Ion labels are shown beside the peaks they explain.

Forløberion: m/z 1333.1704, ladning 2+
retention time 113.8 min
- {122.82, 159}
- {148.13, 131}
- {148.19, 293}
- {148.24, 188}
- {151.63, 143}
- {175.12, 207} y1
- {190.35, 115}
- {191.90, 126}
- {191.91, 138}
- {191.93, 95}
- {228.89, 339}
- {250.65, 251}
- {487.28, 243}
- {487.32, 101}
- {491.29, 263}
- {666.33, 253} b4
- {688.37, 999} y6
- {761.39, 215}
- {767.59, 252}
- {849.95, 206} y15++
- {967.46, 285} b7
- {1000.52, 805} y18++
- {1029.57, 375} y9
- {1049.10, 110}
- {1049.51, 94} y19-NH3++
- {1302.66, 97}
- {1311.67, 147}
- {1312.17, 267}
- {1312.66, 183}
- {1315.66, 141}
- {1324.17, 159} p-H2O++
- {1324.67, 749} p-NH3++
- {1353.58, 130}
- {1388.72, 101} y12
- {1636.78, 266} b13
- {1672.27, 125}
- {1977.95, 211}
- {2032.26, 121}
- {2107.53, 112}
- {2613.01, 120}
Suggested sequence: [+229.1629]-TGYDATEPGRFPDLIDNQSALR (prob. 90%)
Modified residues: a TMT 6/10/11-plex tag on the N-terminus
Calculated monoisotopic mass: 2664.3346 Da
Precursor mass error: -3.2 ppm
Backbone bonds with an ion: 6 of 21
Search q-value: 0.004
Neutral mass: 2664.326 Da

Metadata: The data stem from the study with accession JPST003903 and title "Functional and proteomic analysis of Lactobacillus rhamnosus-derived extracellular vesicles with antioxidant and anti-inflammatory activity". The sample derives from Lacticaseibacillus rhamnosus. Experimental condition: strain: BS-Pro-8 (KCTC 15876BP); material: bacterial vesicles (extracellular vesicles and cell-derived vesicles, pooled); method: TMT 6-plex, nano-LC C18, Orbitrap Exploris 480; tmt channels: extracellular vesicles and cell-derived vesicles. Enzyme used for proteolysis: trypsin. Tandem mass spectra were obtained by HCD.